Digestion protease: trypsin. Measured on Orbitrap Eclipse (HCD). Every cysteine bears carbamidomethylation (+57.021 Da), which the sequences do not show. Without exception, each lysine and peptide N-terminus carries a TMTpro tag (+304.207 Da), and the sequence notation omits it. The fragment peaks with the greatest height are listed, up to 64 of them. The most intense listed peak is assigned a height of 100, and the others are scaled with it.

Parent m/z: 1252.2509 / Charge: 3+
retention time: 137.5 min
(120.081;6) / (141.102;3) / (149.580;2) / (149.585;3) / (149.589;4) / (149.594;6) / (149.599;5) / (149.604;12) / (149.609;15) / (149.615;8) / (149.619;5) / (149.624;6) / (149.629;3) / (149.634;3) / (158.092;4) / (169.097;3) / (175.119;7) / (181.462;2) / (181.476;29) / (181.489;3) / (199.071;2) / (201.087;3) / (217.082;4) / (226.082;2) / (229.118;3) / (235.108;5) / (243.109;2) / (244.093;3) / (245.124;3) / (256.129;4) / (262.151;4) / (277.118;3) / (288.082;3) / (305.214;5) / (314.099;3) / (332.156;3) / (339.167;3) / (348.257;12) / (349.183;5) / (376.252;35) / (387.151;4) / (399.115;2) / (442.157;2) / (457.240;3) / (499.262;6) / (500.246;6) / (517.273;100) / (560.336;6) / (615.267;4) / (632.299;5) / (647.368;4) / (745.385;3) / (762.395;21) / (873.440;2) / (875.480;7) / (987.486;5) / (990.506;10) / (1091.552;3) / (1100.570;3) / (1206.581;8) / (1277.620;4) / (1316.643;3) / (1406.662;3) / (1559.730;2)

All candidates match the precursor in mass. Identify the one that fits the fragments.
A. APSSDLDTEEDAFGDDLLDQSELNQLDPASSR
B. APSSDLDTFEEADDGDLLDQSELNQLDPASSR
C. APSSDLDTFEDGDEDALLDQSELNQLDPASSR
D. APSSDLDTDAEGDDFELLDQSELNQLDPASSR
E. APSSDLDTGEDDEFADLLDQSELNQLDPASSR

D: APSSDLDTDAEGDDFELLDQSELNQLDPASSR.

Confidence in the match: firm, 99%
Assigned peaks: 120.081 imm. F, 141.102 int. PA-CO, 158.092 y1-NH3, 169.097 int. PA, 175.119 y1, 199.071 int. DT-H2O, 201.087 int. AE, 217.082 int. DT, 229.118 int. DL, 243.109 int. NQ, 244.093 int. DQ, 245.124 y2-NH3, 256.129 int. PAS, 262.151 y2, 277.118 int. FE, 288.082 int. GDD, 305.214 intact tag, 332.156 y3-NH3, 348.257 a1, 349.183 y3, 376.252 b1, 387.151 int. PSSD, 499.262 y5-H2O, 500.246 y5-NH3, 517.273 y5, 560.336 b3, 615.267 int. PSSDLD, 632.299 y6, 647.368 b4, 745.385 y7, 762.395 b5, 873.440 y8, 875.480 b6, 987.486 y9, 990.506 b7, 1091.552 b8, 1100.570 y10, 1206.581 b9, 1277.620 b10, 1316.643 y12, 1406.662 b11, 1559.730 y14